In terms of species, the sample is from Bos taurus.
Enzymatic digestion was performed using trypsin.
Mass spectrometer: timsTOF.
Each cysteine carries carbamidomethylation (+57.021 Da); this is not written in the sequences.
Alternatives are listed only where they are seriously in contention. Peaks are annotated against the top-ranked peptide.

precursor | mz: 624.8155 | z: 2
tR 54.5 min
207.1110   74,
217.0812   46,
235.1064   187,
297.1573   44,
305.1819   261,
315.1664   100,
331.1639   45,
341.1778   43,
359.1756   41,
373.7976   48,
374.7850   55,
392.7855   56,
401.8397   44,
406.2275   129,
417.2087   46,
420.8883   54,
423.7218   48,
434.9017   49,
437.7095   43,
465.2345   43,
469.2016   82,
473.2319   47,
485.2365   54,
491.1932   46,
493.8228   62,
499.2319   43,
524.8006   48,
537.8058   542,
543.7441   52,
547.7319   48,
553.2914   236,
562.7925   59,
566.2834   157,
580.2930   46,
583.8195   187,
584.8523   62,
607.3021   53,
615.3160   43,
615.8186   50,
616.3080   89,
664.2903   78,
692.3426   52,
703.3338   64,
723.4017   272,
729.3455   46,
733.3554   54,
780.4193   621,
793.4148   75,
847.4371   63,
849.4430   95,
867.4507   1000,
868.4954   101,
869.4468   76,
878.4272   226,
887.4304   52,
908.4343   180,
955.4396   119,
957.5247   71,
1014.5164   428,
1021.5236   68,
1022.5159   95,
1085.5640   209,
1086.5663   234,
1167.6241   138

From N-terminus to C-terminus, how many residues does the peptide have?
Number of residues: 12.

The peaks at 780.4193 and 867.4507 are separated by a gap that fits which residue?
They sit 87.0314 apart, and that matches serine (S) (residue mass 87.0320).

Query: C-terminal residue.
K = lysine.

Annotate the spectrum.
y3 +SAK at 305.1819 | y4 +T at 406.2275 | y5 +F at 553.2914 | y7 +VA at 723.4017 | y8 +G at 780.4193 | y9 +S at 867.4507 | y10 +F at 1014.5164 | y11 +A at 1085.5640 | b2 +YA at 235.1064 | b4 +FS at 469.2016 | y6-NH3 at 607.3021 | y9-H2O at 849.4430 | a2 at 207.1110 | parent-H2O(2+) at 615.8186 | parent-NH3(2+) at 616.3080 | SGVA internal at 315.1664 | y11 M+1 at 1086.5663

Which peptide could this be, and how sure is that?
  YAFSGVAFTSAK (99%)

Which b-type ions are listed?
b2 and b4.

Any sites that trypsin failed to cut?
Zero.